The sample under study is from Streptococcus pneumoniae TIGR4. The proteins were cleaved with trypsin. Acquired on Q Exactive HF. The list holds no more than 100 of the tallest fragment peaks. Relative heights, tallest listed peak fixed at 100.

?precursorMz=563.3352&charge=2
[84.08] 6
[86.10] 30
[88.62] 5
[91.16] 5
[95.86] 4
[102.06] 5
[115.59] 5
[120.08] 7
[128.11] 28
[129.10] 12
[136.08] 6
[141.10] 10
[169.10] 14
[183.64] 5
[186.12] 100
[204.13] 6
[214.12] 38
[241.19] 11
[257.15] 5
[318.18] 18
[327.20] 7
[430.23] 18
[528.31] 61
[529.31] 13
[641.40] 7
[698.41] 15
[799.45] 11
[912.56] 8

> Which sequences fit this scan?
NVLTGLPIGGGK (prob. 0.99)

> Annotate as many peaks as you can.
| m/z | ion |
|---|---|
| 204.13 | y2 |
| 318.18 | y4 |
| 528.31 | y6 |
| 641.40 | y7 |
| 698.41 | y8 |
| 799.45 | y9 |
| 912.56 | y10 |
| 214.12 | b2 |
| 327.20 | b3 |
| 129.10 | y1-H2O |
| 186.12 | a2 |
| 84.08 | Imm-K-NH3 |
| 86.10 | Imm-L/I |